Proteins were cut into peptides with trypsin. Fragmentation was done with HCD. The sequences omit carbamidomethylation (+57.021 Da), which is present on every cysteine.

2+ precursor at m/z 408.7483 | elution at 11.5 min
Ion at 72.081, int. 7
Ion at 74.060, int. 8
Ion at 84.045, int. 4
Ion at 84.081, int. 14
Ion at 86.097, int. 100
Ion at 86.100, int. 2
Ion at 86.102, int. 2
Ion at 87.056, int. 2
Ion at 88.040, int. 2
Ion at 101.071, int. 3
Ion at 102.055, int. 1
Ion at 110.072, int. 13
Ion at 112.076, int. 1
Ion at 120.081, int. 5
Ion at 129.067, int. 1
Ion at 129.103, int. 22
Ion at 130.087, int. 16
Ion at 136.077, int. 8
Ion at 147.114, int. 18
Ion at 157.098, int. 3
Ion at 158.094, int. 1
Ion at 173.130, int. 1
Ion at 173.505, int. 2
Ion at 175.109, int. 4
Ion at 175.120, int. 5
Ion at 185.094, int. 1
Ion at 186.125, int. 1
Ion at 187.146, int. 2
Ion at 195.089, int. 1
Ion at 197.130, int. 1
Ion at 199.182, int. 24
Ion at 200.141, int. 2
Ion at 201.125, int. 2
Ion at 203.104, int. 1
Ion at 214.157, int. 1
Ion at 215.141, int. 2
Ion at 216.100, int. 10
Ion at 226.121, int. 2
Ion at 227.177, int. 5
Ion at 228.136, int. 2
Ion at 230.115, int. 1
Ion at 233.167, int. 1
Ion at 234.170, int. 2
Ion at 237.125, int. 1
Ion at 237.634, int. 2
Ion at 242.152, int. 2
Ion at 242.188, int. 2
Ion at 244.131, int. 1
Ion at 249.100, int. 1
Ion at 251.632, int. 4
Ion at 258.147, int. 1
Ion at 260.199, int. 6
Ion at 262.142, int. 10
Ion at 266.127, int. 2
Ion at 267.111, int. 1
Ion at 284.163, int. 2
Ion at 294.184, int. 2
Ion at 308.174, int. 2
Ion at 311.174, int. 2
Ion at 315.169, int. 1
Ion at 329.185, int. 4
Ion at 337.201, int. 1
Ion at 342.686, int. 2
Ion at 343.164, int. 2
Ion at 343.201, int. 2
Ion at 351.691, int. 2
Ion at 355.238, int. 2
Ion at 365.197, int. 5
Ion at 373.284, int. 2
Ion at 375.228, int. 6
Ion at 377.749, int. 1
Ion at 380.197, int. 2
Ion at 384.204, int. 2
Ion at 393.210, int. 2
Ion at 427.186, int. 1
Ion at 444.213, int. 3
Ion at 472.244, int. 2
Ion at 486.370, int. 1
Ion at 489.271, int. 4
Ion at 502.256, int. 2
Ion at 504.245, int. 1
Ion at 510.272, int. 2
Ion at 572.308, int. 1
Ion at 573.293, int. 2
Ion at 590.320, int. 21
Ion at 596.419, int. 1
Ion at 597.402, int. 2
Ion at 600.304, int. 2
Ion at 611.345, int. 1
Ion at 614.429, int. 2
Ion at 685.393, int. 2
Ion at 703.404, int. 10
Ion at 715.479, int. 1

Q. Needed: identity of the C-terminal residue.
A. Lysine, K.

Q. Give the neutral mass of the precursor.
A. That works out to 815.482 Da: (m/z − 1.00728) × 2.

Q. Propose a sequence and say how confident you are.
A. LLTNLDK
Certainty: fairly confident
Not ruled out: none

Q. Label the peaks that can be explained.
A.
74.060: immonium T
84.081: immonium K-17
86.097: immonium L/I
87.056: immonium N
88.040: immonium D
129.103: y1-18
130.087: y1-17
147.114: y1
187.146: int. LT-28
197.130: int. LT-18
199.182: a2
200.141: int. NL-28
215.141: int. LT
216.100: int. TN
227.177: b2
228.136: int. NL
244.131: y2-18
262.142: y2
311.174: int. LTN-18
329.185: int. LTN
343.164: int. NLD
343.201: y6-18^2
375.228: y3
444.213: int. TNLD
472.244: y4-17
489.271: y4
572.308: y5-18
573.293: y5-17
590.320: y5
685.393: y6-18
703.404: y6

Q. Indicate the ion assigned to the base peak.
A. The peak at m/z 86.097 is the ion immonium L/I, which here means the immonium ion of leucine or isoleucine.